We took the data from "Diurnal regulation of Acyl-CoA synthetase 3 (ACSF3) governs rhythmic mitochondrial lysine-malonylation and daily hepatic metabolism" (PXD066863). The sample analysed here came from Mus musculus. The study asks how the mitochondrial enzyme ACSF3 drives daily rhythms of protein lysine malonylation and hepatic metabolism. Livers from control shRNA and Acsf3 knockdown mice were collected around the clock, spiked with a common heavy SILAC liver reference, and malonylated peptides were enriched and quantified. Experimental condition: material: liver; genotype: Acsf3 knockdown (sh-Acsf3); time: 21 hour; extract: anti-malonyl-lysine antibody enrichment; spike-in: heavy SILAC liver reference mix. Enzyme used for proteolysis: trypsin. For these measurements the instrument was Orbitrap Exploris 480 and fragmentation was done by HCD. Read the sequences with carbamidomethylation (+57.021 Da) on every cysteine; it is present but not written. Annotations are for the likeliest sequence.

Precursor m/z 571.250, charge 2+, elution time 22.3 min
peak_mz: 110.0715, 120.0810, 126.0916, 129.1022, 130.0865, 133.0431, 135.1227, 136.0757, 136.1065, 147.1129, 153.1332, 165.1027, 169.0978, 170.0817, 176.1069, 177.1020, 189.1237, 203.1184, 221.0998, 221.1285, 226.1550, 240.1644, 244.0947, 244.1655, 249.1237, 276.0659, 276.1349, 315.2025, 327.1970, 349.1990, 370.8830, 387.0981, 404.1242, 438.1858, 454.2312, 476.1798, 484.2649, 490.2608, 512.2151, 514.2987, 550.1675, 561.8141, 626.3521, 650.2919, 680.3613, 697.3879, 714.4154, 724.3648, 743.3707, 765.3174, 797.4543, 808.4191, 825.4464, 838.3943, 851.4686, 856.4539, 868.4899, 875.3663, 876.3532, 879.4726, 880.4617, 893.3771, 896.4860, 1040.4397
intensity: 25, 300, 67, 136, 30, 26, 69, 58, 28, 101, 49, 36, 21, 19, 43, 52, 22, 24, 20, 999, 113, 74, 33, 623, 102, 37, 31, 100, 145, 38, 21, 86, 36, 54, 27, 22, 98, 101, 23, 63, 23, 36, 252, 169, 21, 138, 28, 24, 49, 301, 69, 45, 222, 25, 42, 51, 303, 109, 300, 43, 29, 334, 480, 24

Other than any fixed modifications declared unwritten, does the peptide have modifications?
Yes. Modification(s): a heavy SILAC label on K9.

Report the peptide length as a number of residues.
Length: 9 residues.

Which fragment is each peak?
y1 153.1332, y2 240.1644, y3 327.1970, y4 490.2608, y5 650.2919, y6 765.3174, y7 893.3771, y8 1040.4397, b2 249.1237, y1-18 135.1227, y1-17 136.1065, y7-18 875.3663, y7-17 876.3532, y7-18^2 438.1858, y8-17^2 512.2151, a2 221.1285, internal QD 244.0947, internal DC 276.0659, internal FQ 276.1349, internal QDC 404.1242, imm F 120.0810, imm C(cam) 133.0431, imm Y 136.0757

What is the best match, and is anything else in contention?
TFQDCYSSK(+6.02)
Match confidence: 99%